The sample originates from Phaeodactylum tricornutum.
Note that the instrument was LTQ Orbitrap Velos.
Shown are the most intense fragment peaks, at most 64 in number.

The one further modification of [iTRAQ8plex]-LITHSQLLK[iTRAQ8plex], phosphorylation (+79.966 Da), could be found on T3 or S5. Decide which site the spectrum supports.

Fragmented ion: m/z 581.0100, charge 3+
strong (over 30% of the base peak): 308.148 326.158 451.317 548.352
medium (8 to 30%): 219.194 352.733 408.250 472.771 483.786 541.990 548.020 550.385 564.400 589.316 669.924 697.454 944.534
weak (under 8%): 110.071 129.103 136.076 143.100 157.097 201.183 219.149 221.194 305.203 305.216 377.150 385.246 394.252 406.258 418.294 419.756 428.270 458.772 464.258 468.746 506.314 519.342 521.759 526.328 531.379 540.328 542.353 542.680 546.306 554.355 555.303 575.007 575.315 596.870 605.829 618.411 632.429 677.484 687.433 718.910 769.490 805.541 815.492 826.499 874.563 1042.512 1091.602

Evidence: b4++ at 385.246, b3+ at 632.429 and b4+ at 769.490. Fits S5. Does not fit T3. Site assignment: S5 ([iTRAQ8plex]-LITHS[Phospho]QLLK[iTRAQ8plex]).

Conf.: 0.99
Peak labels: 451.317 (y1+) | 564.400 (y2+) | 677.484 (y3+) | 805.541 (y4+) | 555.303 (y6++) | 605.829 (y7++) | 418.294 (b1+) | 531.379 (b2+) | 632.429 (b3+) | 769.490 (b4+) | 385.246 (b4++) | 468.746 (b5++) | 589.316 (b7++) | 874.563 (y5-H3PO4+) | 506.314 (y6-H3PO4++) | 419.756 (b5-H3PO4++) | 483.786 (b6-H3PO4++) | 540.328 (b7-H3PO4++) | 596.870 (b8-H3PO4++) | 548.352 (p-H3PO4+++) | 575.007 (p-H2O+++) | 110.071 (H immonium) | 305.216 (cleaved tag)